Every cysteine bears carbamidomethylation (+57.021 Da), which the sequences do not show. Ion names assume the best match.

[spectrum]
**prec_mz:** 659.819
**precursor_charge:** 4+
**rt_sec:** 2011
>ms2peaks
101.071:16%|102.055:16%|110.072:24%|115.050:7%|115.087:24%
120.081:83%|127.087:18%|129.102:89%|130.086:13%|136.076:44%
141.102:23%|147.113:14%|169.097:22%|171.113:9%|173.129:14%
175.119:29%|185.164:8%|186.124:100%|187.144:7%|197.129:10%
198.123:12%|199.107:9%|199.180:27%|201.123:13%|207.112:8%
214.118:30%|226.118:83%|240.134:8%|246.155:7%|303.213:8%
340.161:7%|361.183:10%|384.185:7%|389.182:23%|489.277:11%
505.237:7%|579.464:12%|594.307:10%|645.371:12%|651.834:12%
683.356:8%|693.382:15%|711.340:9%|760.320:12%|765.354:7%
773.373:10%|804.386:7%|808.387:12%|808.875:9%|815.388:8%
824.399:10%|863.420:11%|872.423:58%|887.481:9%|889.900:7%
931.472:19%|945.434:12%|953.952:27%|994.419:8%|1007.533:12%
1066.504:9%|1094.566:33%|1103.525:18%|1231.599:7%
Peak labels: 147.113 = y1, 303.213 = y2, 489.277 = y4, 683.356 = y6, 931.472 = y8, 1103.525 = y10, 773.373 = y14^2, 872.423 = y16^2, 953.952 = y17^2, 1066.504 = y19^2, 711.340 = y19^3, 808.387 = y22^3, 214.118 = b2, 505.237 = b5, 129.102 = y1-18, 130.086 = y1-17, 815.388 = y15-17^2, 863.420 = y16-18^2, 945.434 = y17-17^2, 340.161 = b4-18, 186.124 = a2, 171.113 = internal PT-28, 198.123 = internal PQ-28, 199.107 = internal PT, 226.118 = internal PQ, 384.185 = internal PTGQ, 389.182 = internal PQY, 101.071 = immonium Q, 102.055 = immonium E, 110.072 = immonium H, 120.081 = immonium F, 136.076 = immonium Y
Matches:
#1 NVSGFPQYPTGQEKGDFTGHGERK, high
Modified residues: none
Elemental formula: C115H170N34O38
Monoisotopic mass: 2635.2415 Da
Explained intensity: 66%
Bond coverage: 11 of 23
Taxon: Homo sapiens
Neutral mass: 2635.247 Da
Order not shown by the fragments: N1-V2, S3-F5, P6-Q7, P9-T10, G11-K14, G15-D16, F17-T18, G19-H20, G21-E22

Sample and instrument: Taxonomy: Homo sapiens. Sample conditions: material: peripheral blood mononuclear cells; treatment: untreated control; extract: nuclear proteins; method: Q Exactive LC-MS/MS. Enzyme used for proteolysis: trypsin. Fragmentation used: HCD.